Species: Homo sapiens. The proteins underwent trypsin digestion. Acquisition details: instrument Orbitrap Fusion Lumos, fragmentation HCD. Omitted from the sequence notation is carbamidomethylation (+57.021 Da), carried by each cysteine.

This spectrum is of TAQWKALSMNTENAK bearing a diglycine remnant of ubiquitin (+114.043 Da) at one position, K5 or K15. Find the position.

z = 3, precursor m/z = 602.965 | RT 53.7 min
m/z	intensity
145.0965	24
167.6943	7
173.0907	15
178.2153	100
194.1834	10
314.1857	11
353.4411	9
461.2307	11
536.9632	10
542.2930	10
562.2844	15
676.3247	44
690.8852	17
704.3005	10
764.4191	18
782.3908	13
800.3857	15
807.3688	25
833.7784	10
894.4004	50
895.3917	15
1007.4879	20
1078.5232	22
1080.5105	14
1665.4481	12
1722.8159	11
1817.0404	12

The site is K5, that is, TAQWK(+114.04)ALSMNTENAK. K5 accounts for y7 at 807.3688, y8 at 894.4004 and y10 at 1078.5232, which K15 cannot do.

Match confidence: 99%
Assignments: y4 at 461.2307, y5 at 562.2844, y6 at 676.3247, y7 at 807.3688, y8 at 894.4004, y9 at 1007.4879, y10 at 1078.5232, b2 at 173.0907, y3-H2O at 314.1857, b6-H2O at 782.3908, a2 at 145.0965